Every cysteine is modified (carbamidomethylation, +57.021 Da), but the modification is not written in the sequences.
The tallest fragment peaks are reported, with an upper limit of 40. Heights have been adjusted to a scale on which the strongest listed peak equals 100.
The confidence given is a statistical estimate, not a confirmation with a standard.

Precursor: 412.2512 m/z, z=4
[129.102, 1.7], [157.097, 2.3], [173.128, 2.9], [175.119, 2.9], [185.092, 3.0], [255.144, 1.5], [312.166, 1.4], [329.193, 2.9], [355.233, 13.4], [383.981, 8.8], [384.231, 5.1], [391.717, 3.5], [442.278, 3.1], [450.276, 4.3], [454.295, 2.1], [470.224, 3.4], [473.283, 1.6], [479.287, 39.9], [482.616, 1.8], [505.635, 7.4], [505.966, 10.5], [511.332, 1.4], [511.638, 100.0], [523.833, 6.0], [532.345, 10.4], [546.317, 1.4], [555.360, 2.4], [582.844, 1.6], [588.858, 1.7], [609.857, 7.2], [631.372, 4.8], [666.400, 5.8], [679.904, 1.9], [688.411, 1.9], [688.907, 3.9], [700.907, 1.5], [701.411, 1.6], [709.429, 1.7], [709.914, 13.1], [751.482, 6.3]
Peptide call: LPSLGDRRPVLLGPR
Chance of being right: 99%
Formula: C73H128N24O19
Precursor mass error: -1.9 ppm
Intensity explained: 83%
Backbone bonds with an ion: 10 of 14
Precursor neutral mass: 1644.976 Da
Residues whose order the peaks leave open: L4-D6, P9-V10, G13-P14
Peak assignments: 175.119 y1, 329.193 y3, 442.278 y4, 555.360 y5, 751.482 y7, 454.295 y8^2+, 532.345 y9^2+, 355.233 y9^3+, 450.276 y12^3+, 479.287 y13^3+, 511.638 y14^3+, 383.981 y14^4+, 546.317 b10^2+, 255.144 y2-NH3, 312.166 y3-NH3, 523.833 y9-NH3^2+, 609.857 y11-NH3^2+, 666.400 y12-NH3^2+, 709.429 y13-H2O^2+, 709.914 y13-NH3^2+, 157.097 PS-CO internal, 185.092 PS internal, 470.224 PSLGD internal, 384.231 y14^4+ M+1

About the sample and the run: Sample conditions: run type: standard. The method of fragmentation was HCD. Sample: chemically synthesised peptides.